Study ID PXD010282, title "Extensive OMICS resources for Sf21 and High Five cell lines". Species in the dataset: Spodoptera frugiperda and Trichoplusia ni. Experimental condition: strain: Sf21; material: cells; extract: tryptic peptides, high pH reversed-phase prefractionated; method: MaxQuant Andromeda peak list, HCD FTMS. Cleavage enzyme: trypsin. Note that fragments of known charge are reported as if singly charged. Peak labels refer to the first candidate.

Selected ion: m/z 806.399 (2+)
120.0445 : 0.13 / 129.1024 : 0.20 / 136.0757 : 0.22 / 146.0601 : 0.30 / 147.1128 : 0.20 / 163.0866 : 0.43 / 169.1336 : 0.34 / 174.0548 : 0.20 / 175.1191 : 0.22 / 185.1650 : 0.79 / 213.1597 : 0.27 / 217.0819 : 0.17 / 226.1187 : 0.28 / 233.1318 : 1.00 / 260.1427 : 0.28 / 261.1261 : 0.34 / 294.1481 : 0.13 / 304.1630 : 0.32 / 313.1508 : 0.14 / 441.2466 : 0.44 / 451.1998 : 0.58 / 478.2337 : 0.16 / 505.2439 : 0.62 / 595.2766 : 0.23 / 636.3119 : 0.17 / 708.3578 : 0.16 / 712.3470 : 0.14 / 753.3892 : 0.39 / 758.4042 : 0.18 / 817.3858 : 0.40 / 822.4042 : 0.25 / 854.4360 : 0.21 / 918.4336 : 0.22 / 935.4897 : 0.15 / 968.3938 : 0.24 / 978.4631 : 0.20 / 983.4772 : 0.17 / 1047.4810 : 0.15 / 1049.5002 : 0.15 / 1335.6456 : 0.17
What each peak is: 129.10 [y1-H2O] | 147.11 [y1] | 185.17 [a2] | 213.16 [b2] | 595.28 [y5] | 708.36 [y6] | 758.40 [y7-CH4SO] | 822.40 [y7] | 935.49 [y8] | 1335.65 [y12-CH4SO]
Best hit: VISETM[+15.9949]INLSDM[+15.9949]VK
Conf.: fairly confident, 90%
Could also be: none close
Modified residues: oxidation on M6 and oxidation on M12 | Chemical formula: C67H118N16O25S2 | Bonds covered: 6 of 13 | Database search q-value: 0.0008 | Observed mass: 1610.783 Da | Order not fixed by the main ion series: V1-I2, S3-M6, S10-V13